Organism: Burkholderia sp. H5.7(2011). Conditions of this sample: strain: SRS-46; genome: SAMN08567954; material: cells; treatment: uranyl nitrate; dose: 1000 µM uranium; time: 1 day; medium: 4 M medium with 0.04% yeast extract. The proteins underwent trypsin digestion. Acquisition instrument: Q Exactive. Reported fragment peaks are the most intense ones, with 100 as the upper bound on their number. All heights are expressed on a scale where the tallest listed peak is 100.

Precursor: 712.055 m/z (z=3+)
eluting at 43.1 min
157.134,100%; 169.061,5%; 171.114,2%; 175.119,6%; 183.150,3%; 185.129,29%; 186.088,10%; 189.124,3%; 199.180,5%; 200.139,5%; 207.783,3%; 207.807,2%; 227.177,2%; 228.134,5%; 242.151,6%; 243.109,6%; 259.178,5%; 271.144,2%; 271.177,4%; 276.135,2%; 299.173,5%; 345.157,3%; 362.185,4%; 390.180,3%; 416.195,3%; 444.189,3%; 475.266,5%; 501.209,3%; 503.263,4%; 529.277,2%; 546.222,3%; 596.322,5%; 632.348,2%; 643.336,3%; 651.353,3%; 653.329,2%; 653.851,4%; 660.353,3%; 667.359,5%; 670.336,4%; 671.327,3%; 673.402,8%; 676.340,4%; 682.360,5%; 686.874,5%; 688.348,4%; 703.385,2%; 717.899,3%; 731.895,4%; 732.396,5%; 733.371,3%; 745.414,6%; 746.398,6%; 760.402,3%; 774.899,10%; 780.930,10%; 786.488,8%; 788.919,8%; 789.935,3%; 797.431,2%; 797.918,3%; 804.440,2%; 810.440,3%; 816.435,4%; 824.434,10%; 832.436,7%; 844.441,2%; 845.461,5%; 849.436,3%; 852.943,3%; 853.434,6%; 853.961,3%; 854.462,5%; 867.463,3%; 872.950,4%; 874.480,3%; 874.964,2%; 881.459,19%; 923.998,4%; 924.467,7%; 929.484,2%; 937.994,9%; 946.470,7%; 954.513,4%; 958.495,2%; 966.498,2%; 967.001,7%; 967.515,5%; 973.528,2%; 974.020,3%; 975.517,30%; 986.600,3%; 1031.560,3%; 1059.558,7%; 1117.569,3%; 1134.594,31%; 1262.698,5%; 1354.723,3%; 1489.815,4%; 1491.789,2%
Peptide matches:
1) AIGQGFAGGLKPLAE(cam)AHGVNIG: 70%
Observed mass: 2133.143 Da
Identified fragments: a2 at 157.134; y2-H2O at 171.114; b2 at 185.129; internal-GQ at 186.088; y2 at 189.124; internal-NI-CO at 200.139; internal-NI at 228.134; b3 at 242.151; internal-GQG at 243.109; internal-GFA at 276.135; internal-IGQ at 299.173; internal-GQGF at 390.180; y6 at 596.322; y7 at 667.359; internal-PLAE(cam)AH at 676.340; y15 2+ at 745.414; y16 2+ at 780.930; y17-H2O 2+ at 845.461; y17 2+ at 854.462; y9 at 924.467; y19-H2O 2+ at 937.994; y20-NH3 2+ at 967.001; b20 2+ at 973.528; y20 2+ at 975.517; y11-NH3 at 1117.569; y11 at 1134.594; y12 at 1262.698; y15 at 1489.815